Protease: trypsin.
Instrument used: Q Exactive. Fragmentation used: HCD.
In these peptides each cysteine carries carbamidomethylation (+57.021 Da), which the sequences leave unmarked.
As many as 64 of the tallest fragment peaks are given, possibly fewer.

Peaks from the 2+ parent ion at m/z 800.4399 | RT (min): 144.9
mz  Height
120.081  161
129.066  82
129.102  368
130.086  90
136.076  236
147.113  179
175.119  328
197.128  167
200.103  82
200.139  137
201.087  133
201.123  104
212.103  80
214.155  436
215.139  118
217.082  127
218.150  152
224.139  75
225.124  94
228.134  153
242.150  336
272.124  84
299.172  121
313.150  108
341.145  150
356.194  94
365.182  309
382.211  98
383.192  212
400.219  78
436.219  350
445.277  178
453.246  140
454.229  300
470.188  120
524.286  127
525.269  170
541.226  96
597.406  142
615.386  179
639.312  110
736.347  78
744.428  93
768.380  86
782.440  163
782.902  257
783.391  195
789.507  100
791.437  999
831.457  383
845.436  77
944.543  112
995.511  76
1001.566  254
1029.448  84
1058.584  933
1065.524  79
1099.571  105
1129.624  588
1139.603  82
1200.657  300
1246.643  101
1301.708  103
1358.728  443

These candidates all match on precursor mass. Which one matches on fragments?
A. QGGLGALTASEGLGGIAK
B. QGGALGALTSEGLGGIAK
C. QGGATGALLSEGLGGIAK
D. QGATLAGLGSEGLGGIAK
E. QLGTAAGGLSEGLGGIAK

QLGTAAGGLSEGLGGIAK, option E. b and y ions that find a matching peak: 7 for A, 6 for B, 7 for C, 9 for D and 16 for E.

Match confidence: 99%
Peak identities: 129.066 AG internal | 129.102 y1-H2O | 130.086 y1-NH3 | 147.113 y1 | 200.103 AAG internal | 200.139 y2-H2O | 201.123 y2-NH3 | 214.155 a2 | 217.082 SE internal | 218.150 y2 | 224.139 b2-H2O | 225.124 b2-NH3 | 228.134 GGL internal | 242.150 b2 | 299.172 b3 | 382.211 b4-H2O | 383.192 b4-NH3 | 400.219 b4 | 445.277 y5 | 453.246 b5-H2O | 454.229 b5-NH3 | 524.286 b6-H2O | 525.269 b6-NH3 | 615.386 y7 | 639.312 b8-NH3 | 744.428 y8 | 791.437 precursor-H2O²⁺ | 831.457 y9 | 944.543 y10 | 1001.566 y11 | 1058.584 y12 | 1129.624 y13 | 1200.657 y14 | 1301.708 y15 | 1358.728 y16